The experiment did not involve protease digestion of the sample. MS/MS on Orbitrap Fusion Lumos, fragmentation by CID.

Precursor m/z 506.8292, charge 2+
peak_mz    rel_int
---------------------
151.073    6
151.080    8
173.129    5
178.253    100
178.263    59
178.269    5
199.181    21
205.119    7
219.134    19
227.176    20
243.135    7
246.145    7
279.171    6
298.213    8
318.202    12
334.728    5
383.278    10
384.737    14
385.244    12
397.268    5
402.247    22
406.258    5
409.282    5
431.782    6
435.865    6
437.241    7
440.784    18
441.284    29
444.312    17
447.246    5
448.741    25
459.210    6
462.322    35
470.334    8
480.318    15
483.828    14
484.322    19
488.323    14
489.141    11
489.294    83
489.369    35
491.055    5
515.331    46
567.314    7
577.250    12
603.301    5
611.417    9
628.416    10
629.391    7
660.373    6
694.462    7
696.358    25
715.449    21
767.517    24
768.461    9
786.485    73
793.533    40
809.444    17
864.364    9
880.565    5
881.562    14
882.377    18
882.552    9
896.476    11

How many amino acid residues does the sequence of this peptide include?
The peptide has 9 residues.

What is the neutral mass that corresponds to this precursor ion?
1011.644 Da, which is the difference m/z − 1.00728 multiplied by 2.

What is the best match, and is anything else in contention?
ILASLLRNL
Estimated probability: 99%

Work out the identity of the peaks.
  246.145 y2
  402.247 y3
  515.331 y4
  628.416 y5
  715.449 y6
  786.485 y7
  227.176 b2
  298.213 b3
  385.244 b4
  611.417 b6
  767.517 b7
  881.562 b8
  441.284 b8++
  384.737 y7-H2O++
  882.552 y8-NH3
  480.318 b5-H2O
  199.181 a2
Looks chimeric with: RLIPTLVSI/2 at m/z 506.33, with y2 219.134, y3 318.202, b3 383.278, y6 629.391, b6 694.462, b7 793.533, b8 880.565